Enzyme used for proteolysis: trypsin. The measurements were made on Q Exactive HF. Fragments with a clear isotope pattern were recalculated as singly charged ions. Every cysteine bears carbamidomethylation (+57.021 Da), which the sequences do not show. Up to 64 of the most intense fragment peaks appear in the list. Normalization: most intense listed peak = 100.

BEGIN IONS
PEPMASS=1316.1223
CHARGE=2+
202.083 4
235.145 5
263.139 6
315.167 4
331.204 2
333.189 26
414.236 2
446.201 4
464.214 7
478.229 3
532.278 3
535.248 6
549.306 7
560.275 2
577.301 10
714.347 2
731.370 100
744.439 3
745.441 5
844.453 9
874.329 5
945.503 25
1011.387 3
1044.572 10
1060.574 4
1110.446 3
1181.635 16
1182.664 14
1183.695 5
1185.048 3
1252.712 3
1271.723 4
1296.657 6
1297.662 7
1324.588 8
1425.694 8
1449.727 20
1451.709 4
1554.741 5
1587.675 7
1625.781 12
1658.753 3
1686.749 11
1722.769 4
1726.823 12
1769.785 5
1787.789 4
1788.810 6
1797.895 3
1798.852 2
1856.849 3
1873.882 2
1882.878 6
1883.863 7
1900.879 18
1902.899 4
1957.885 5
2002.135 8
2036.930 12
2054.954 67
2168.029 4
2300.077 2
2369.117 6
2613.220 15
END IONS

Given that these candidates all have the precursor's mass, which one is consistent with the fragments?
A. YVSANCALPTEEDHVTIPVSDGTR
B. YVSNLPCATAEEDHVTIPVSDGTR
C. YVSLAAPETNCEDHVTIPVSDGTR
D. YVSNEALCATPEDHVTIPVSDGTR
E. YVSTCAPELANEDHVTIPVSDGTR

B. Count of matched b and y ions: 17 for A, 24 for B, 16 for C, 18 for D and 16 for E.

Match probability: 99%
Interpreted peaks:
internal-SN	202.08
a2	235.15
b2	263.14
internal-SNL	315.17
y3	333.19
internal-VSNL	414.24
b4-H2O	446.20
b4	464.21
y5	535.25
a5	549.31
b5-NH3	560.28
b5	577.30
y7-NH3	714.35
y7	731.37
y8	844.45
y9	945.50
y10	1044.57
y11	1181.64
y22 2+	1185.05
y12	1296.66
y12 M+1	1297.66
y13	1425.69
y14	1554.74
b14	1587.68
y15	1625.78
a15	1658.75
b15	1686.75
y16	1726.82
b16-H2O	1769.79
b16	1787.79
b17-H2O	1882.88
b17-NH3	1883.86
b17	1900.88
y18	1957.89
y19-H2O	2036.93
y19	2054.95
y20	2168.03
y22	2369.12